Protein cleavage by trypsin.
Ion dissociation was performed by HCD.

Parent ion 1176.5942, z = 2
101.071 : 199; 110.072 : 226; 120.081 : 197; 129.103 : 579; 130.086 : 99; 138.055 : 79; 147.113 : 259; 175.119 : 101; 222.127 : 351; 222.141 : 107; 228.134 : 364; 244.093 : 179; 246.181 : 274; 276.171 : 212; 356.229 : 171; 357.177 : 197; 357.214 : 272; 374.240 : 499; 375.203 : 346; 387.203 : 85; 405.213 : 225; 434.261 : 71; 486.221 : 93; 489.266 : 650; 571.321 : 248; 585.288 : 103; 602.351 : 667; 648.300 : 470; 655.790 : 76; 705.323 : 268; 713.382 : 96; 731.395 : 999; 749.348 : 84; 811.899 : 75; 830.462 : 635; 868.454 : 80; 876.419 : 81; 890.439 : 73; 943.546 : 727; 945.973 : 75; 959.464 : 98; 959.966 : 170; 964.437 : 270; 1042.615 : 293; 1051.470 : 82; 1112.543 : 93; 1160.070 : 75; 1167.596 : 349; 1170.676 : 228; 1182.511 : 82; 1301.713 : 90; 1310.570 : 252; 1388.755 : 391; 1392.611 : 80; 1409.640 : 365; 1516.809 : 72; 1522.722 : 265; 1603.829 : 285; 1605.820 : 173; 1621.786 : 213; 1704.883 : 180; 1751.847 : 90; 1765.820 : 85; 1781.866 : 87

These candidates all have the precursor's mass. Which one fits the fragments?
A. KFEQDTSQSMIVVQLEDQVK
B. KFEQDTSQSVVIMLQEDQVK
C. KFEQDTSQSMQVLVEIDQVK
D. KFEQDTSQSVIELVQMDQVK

The answer is KFEQDTSQSMQVLVEIDQVK, option C. The b and y ion matches total 20 for A, 16 for B, 29 for C and 16 for D.

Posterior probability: 0.99
Ions assigned: 731.395 = y6+ | 943.546 = y8+ | 602.351 = y5+ | 489.266 = y4+ | 830.462 = y7+ | 129.103 = y1-H2O+ | 374.240 = y3+ | 648.300 = b5+ | 1388.755 = y12+ | 1409.640 = b12+ | 228.134 = internal QV | 1167.596 = parent-H2O++ | 1042.615 = y9+ | 1603.829 = y14+ | 246.181 = y2+ | 357.214 = y3-NH3+ | 964.437 = b8+ | 705.323 = b12++ | 1522.722 = b13+ | 147.113 = y1+ | 1310.570 = b11+ | 1170.676 = y10+ | 405.213 = b3+ | 1621.786 = b14+ | 276.171 = b2+ | 101.071 = immonium Q | 357.177 = internal IDQ | 120.081 = immonium F | 1704.883 = y15+ | 244.093 = internal QD | 356.229 = y3-H2O+ | 130.086 = y1-NH3+ | 713.382 = y6-H2O+ | 1112.543 = y19++ | 486.221 = internal EIDQ | 1301.713 = y11+ | 387.203 = b3-H2O+ | 749.348 = b6+ | 1182.511 = b10+ | 1051.470 = b9+ | 1392.611 = b12-NH3+ | 655.790 = b11++ | 1516.809 = y13+